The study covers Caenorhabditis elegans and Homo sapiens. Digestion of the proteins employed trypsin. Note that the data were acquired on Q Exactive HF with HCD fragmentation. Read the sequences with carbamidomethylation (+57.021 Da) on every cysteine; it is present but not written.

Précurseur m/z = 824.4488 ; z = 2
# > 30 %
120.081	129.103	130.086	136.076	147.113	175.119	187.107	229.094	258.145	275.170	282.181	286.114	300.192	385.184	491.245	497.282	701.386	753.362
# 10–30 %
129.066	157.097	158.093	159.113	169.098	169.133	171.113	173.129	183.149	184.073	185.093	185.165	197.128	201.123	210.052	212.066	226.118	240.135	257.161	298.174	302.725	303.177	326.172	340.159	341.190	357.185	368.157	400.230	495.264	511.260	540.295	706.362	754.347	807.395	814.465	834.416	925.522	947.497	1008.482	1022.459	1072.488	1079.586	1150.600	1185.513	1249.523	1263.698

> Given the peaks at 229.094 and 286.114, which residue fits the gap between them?
With a residue mass of 57.021, glycine (G) matches the gap of 57.020.

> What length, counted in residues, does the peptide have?
The peptide has 15 residues.

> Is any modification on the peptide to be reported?
No, none.

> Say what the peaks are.
y1 = 147.11, y2 = 275.17, y4 = 491.25, y6 = 701.39, y7 = 814.47, y9 = 1079.59, y9++ = 540.30, y10 = 1150.60, y11 = 1263.70, b2 = 229.09, b3 = 286.11, b4 = 385.18, b7 = 706.36, b8 = 834.42, b9 = 947.50, y1-H2O = 129.10, y1-NH3 = 130.09, y2-H2O = 257.16, y2-NH3 = 258.15, b2-NH3 = 212.07, b4-NH3 = 368.16, a4 = 357.19, int PIS = 298.17

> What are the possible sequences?
1. NNGVLAHQLPISEQK | confident

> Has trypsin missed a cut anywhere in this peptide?
No site was missed.

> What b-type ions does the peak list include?
b2, b3, b4, b7, b8 and b9.

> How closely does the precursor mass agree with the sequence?
The mass error is +5.5 ppm, as the calculated m/z is 824.4443.